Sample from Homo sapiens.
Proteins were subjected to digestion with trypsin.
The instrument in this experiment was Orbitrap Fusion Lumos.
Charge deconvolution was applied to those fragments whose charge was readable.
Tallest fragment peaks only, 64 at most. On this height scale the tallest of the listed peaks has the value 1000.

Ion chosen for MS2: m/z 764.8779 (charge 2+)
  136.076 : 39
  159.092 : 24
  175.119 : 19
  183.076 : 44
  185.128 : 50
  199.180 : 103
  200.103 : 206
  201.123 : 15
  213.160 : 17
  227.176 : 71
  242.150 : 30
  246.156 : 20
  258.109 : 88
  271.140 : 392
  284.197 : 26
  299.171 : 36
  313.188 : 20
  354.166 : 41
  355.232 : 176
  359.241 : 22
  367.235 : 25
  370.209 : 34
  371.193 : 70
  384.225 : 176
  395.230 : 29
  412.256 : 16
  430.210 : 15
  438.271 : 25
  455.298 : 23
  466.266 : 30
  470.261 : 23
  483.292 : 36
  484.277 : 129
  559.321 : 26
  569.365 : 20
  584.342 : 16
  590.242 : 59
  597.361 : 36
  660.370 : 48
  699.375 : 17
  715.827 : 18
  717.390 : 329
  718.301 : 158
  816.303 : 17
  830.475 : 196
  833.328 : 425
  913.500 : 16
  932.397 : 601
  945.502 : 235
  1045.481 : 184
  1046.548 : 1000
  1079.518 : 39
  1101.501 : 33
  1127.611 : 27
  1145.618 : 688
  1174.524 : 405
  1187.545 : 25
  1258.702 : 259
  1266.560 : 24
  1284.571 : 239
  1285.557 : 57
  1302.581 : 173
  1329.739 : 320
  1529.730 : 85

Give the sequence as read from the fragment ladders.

The precursor is at m/z 764.8779, its charge is 2+, and its neutral mass is 1527.741 Da.

Series: y; read from: C-terminus; start: water plus a proton (19.018):
y1 185.128: +166.110 = R(+10.01)
y2 299.171: +114.043 = N
y3 430.210: +131.039 = M
y4 590.242: +160.032 = C(+57.02)
y5 718.301: +128.059 = Q
y6 833.328: +115.027 = D
y7 932.397: +99.069 = V
y8 1045.481: +113.084 = L/I
y9 1174.524: +129.043 = E
y10 1302.581: +128.057 = Q
Whole peptide (MH+) minus the last y ion: 226.17 = a mass that would fit L/I + L/I

b series read N-terminus first; origin at a proton (1.007):
b2 227.176: +226.169 = a mass that would fit L/I + L/I
b3 355.232: +128.056 = Q
b4 484.277: +129.045 = E
b5 597.361: +113.084 = L/I

Result: [gap 226.169]QELVDQC[Carbamidomethyl]MNR[Label:13C(6)15N(4)], incomplete where a mass is shown. Any L could be I.

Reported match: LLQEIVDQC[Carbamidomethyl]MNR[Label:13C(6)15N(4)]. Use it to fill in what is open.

226.169: LL, 226.168 by calculation
Whole peptide: calculated 1527.741 Da, measured 1527.741.

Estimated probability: 0.99
Labelled peaks: 932.397 -> y(7)+ | 833.328 -> y(6)+ | 1174.524 -> y(9)+ | 1284.571 -> y(10)-H2O+ | 1045.481 -> y(8)+ | 355.232 -> b(3)+ | 1302.581 -> y(10)+ | 718.301 -> y(5)+ | 484.277 -> b(4)+ | 199.180 -> a(2)+ | 227.176 -> b(2)+ | 371.193 -> internal-LQE | 590.242 -> y(4)+ | 1285.557 -> y(10)-NH3+ | 185.128 -> y(1)+ | 597.361 -> b(5)+ | 299.171 -> y(2)+ | 466.266 -> b(4)-H2O+ | 470.261 -> internal-QEIV | 569.365 -> a(5)+ | 816.303 -> y(6)-NH3+ | 430.210 -> y(3)+